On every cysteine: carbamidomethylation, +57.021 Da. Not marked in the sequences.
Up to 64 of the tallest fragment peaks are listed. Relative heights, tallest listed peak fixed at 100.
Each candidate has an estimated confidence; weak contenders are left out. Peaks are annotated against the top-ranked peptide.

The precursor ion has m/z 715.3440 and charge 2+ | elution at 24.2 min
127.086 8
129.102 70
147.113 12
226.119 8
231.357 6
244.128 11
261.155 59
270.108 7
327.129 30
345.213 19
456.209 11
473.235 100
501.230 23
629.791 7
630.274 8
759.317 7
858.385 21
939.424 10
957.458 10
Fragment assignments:
129.102	y1-H2O
147.113	y1
244.128	y2-NH3
261.155	y2
327.129	int PDN
456.209	y4-NH3
473.235	y4
501.230	b5
630.274	b6
759.317	b7
858.385	b8
957.458	b9
Suggested sequence: [+42.0106]-SGGKEEEVVPDNK (very high)
Chemical formula: C59H96N16O25 | Theoretical neutral mass: 1428.6733 Da | Precursor error: +0.1 ppm | Explained intensity: 85% | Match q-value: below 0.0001 | Observed mass: 1428.673 Da | Residues the ladder does not order: S1-E5, P10-D11

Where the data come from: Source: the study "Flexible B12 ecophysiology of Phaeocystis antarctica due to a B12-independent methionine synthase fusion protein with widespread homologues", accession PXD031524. The origin of the sample is Phaeocystis antarctica. Protease used: trypsin. Data acquired on Q Exactive.